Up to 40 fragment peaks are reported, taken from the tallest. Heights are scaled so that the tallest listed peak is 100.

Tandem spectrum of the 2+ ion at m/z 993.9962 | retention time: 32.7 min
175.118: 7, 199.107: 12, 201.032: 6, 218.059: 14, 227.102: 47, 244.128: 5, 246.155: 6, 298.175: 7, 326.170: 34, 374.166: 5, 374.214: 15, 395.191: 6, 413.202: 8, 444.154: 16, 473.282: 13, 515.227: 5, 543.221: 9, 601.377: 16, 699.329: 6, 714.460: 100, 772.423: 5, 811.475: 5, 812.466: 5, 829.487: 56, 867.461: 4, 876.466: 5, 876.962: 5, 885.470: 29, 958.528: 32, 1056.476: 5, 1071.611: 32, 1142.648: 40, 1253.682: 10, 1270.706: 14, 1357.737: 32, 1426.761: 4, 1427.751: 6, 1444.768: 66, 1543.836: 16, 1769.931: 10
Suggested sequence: GC[Carbamidomethyl]PEVSSQALEDLKVQAR [99%]
Modified residues: carbamidomethylation on C2
Formula: C82H139N25O30S
Calculated monoisotopic mass: 1985.9840 Da
Intensity explained: 95%
Protein: OmpA/MotB domain protein (Fjoh_0697, A5FM39)
Species: Flavobacterium johnsoniae
Peaks accounted for: 175.118: y1; 199.107: int PE-CO; 218.059: b2; 227.102: int PE; 246.155: y2; 326.170: int PEV; 374.166: int SSQA; 374.214: y3; 413.202: int PEVS; 444.154: b4; 473.282: y4; 515.227: a5; 543.221: b5; 601.377: y5; 714.460: y6; 772.423: y14(2+); 811.475: y7-H2O; 812.466: y7-NH3; 829.487: y7; 876.466: y16-H2O(2+); 876.962: y16-NH3(2+); 885.470: y16(2+); 958.528: y8; 1071.611: y9; 1142.648: y10; 1253.682: y11-NH3; 1270.706: y11; 1357.737: y12; 1426.761: y13-H2O; 1427.751: y13-NH3; 1444.768: y13; 1543.836: y14; 1769.931: y16

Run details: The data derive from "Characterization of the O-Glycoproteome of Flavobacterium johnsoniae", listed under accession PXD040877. The origin of the sample is Flavobacterium johnsoniae UW101. Recorded for this sample: strain: UW101; extract: SDS-PAGE gel bands, trypsin digest. Digestion of the proteins employed trypsin. The spectra were recorded on Orbitrap Fusion Lumos.